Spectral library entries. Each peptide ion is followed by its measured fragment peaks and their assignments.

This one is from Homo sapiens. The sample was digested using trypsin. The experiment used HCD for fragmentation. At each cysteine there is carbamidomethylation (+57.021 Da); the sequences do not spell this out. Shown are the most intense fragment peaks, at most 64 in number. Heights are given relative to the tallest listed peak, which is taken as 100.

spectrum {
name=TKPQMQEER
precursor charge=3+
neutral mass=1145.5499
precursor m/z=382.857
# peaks
101.072|8 [imm(Q)] 102.056|6 [imm(E)] 104.054|9 [imm(M)] 110.072|6 115.087|8
120.081|6 129.103|46 130.087|3 143.118|3 147.113|6
158.093|4 [y1-NH3] 166.114|9 175.119|20 [y1] 186.969|5 187.144|100
195.113|3 198.124|4 205.074|6 212.140|3 [b2-H2O] 213.123|3 [b2-NH3]
215.140|13 226.119|21 226.155|5 230.150|7 [b2] 237.124|3
247.142|4 258.156|17 274.151|4 302.217|3 304.162|19 [y2]
307.010|3 322.155|16 332.657|4 341.182|3 351.183|6
357.160|3 [PQM internal] 373.183|3 377.197|4 420.224|5 433.205|19 [y3]
437.182|5 438.235|3 [b4-NH3] 442.186|4 450.699|6 [y7-NH3++] 455.262|3 [b4]
459.211|7 [y7++] 459.740|3 460.204|3 470.199|3 487.227|40
523.258|5 [y8++] 534.198|6 543.252|3 [y4-H2O] 544.236|20 [y4-NH3] 551.225|52
561.263|15 [y4] 562.194|3 600.311|4 657.266|4 664.306|6
692.304|13 [y5] 803.338|5 [y6-NH3] 815.388|3 820.362|7 [y6]
}
ID confidence: high

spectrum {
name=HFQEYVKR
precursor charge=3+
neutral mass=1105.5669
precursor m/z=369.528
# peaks
102.056|25 [imm(E)] 110.072|87 [imm(H)] 120.081|100 [imm(F)] 129.103|46 130.086|14
136.076|74 [imm(Y)] 143.082|9 147.113|26 167.055|10 170.060|19
174.992|8 175.119|67 [y1] 178.053|7 204.707|19 215.139|19
221.103|14 225.098|8 235.144|6 243.134|7 248.033|15
249.098|17 249.123|6 251.000|9 251.150|8 256.031|7
257.039|15 260.041|7 260.197|9 267.108|15 278.051|7
283.176|8 [y4++] 285.134|21 [b2] 302.210|12 303.214|31 [y2] 327.078|24
332.905|12 338.182|10 350.913|60 350.933|51 351.912|19
352.032|46 352.931|11 360.194|10 380.192|7 386.935|7
395.181|14 [b3-H2O] 402.283|44 [y3] 413.192|14 [b3] 417.706|11 432.242|21
449.214|7 450.724|11 459.730|23 484.287|12 485.231|7
487.757|15 496.767|11 509.234|7 542.235|22 [b4] 565.343|14 [y4]
605.293|6 685.315|9 694.386|11 [y5] 726.411|11
}
ID confidence: fairly high

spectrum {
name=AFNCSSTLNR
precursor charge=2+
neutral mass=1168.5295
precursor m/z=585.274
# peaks
110.072|15 117.372|8 119.762|7 120.081|73 [imm(F)] 126.060|8
126.695|8 129.103|26 132.077|18 136.076|12 143.740|10
147.113|13 157.134|15 160.043|8 162.988|12 172.597|8
175.119|21 [y1] 175.579|7 176.020|17 178.053|100 180.004|8
180.049|24 191.118|87 [a2] 194.030|9 204.354|42 210.025|24
219.113|34 [b2] 273.963|24 274.119|14 275.081|17 [NC internal] 289.162|14 [y2]
293.665|9 294.182|17 296.358|8 301.130|11 302.206|16
333.156|18 [b3] 354.070|10 355.063|9 357.966|10 362.555|10
422.803|11 422.851|10 503.293|9 [y4] 567.255|9 570.148|10
590.326|50 [y5] 677.358|80 [y6] 837.390|48 [y7] 871.494|15 914.551|10
934.401|18 [y8-NH3] 951.433|78 [y8] 1040.099|9
}
ID confidence: high

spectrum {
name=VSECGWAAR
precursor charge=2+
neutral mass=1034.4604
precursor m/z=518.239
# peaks
102.056|10 [imm(E)] 120.082|4 126.092|4 129.103|14 130.087|4
133.044|10 [imm(C(cam))] 134.028|4 136.077|3 141.103|3 147.077|6
147.113|12 149.045|9 157.098|10 159.092|4 [imm(W)] 159.113|16 [a2]
160.043|4 161.027|4 167.056|21 169.098|8 [b2-H2O] 175.119|15 [y1]
178.053|100 187.108|17 [b2] 189.087|9 197.129|3 204.914|11
210.026|8 217.083|8 223.064|6 225.043|3 227.089|11
239.095|8 246.157|8 [y2] 278.153|4 281.052|9 290.081|4
292.067|4 298.140|8 [b3-H2O] 299.062|100 302.211|8 316.151|4 [b3]
317.193|20 [y3] 344.977|20 359.030|14 360.665|4 [y6++] 377.111|3 [SEC internal]
415.037|21 423.192|5 425.190|4 [y7++] 500.249|3 501.032|4
502.016|5 503.274|9 [y4] 515.172|4 560.295|36 [y5] 720.325|47 [y6]
736.358|6 793.380|4 807.400|6 831.353|3 [y7-H2O] 849.368|33 [y7]
878.430|5 918.384|5 [y8-H2O] 935.452|15 936.396|46 [y8]
}
ID confidence: high

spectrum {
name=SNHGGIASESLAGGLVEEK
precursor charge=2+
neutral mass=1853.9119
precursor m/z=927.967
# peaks
110.072|17 [imm(H)] 127.361|12 149.330|11 173.708|13 178.053|100
180.741|12 210.026|47 240.110|13 276.156|15 [y2] 279.916|12
302.198|22 302.219|39 321.130|37 [b3-H2O] 339.141|31 [b3] 387.188|17 [y3-H2O]
396.162|23 [b4] 405.199|35 [y3] 424.150|13 424.191|15 453.185|32 [b5]
463.069|14 504.264|29 [y4] 566.270|44 [b6] 637.306|28 [b7] 731.390|23 [y7]
802.432|23 [y8] 827.426|81 [y17++] 827.929|98 [y17++ isotope] 911.445|19 919.455|61 [parent-NH3++]
1107.569|17 1121.127|18 1124.527|22 [b12] 1218.620|29 [y12] 1289.655|45 [y13]
1351.655|18 [b15] 1451.727|21 1459.759|15 [y15] 1516.782|54 [y16] 1561.809|16
1611.890|14
}
ID confidence: high

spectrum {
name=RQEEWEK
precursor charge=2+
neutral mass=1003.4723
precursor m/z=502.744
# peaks
102.056|9 [imm(E)] 129.103|68 [y1-H2O] 130.065|11 130.087|43 [y1-NH3] 147.113|62 [y1]
149.045|13 159.092|13 [imm(W)] 167.056|37 173.129|9 186.124|23
187.108|5 204.134|72 221.084|4 239.095|16 240.135|5
249.145|7 258.145|13 [y2-H2O] 276.155|9 [y2] 280.652|6 281.051|11
287.171|5 294.650|4 299.062|100 305.182|40 337.194|7
344.976|17 359.028|20 392.711|9 401.716|18 414.210|7 [b3]
415.037|39 462.236|6 [y3] 473.755|17 474.268|4 481.266|6
485.272|9 486.880|5 493.738|6 [parent-H2O++] 494.233|9 [parent-NH3++] 494.275|31
494.767|20 515.258|4 [a4] 543.253|32 [b4] 560.295|5 570.282|4
588.293|34 673.383|31 701.380|52 729.329|29 [b5] 758.395|16
774.430|24 784.413|12 802.425|49 815.419|5 830.381|16 [a6]
831.459|8 835.432|6 841.435|5 858.375|36 [b6] 859.357|10
859.453|31 876.382|6 877.459|19 946.504|4
}
ID confidence: high